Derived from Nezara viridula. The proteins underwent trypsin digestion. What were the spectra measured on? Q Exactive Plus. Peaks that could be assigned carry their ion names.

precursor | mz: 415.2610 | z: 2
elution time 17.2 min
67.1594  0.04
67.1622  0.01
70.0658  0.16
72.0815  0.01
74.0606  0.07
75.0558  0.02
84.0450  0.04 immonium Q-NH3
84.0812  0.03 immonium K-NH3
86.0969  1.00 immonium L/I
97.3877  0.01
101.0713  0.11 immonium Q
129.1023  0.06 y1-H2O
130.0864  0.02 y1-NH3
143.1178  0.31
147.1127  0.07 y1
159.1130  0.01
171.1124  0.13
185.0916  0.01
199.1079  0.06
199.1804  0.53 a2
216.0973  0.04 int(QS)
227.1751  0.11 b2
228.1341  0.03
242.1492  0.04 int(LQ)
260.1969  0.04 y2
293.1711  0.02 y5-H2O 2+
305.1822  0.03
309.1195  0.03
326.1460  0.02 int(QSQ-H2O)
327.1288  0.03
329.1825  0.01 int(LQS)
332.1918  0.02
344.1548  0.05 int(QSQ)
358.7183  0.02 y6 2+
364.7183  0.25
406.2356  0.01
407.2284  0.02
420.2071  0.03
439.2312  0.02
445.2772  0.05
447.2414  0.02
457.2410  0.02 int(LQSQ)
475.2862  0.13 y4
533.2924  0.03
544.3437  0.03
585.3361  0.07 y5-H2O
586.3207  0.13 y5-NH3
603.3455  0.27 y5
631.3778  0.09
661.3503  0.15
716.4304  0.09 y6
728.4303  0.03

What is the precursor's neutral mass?
From (m/z − 1.00728) × 2 we get 828.507 Da.

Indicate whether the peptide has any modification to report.
Modifications to report: none.

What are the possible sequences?
LLQSQIK
Confidence: secure

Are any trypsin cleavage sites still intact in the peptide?
The peptide contains none.